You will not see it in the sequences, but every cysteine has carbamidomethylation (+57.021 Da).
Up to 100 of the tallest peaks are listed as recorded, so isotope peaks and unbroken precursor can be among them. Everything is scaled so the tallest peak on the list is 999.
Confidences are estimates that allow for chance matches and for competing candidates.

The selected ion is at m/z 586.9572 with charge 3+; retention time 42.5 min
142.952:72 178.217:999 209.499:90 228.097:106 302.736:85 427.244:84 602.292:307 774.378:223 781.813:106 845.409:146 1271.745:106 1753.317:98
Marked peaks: 602.292 y5, 774.378 y7 +TA, 845.409 y8 +A
Call: QGK[GG]INQMATAPDSQR
Est. probability: 60%
Measured neutral mass: 1757.850 Da

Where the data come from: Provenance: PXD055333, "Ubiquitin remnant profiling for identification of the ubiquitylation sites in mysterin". In terms of species, the sample is from Homo sapiens. Sample details: strain: HEK293T; material: cells; extract: K-ε-GG ubiquitin remnant peptide enrichment. The protease here was trypsin. For these measurements the instrument was Orbitrap Fusion Lumos and fragmentation was done by HCD.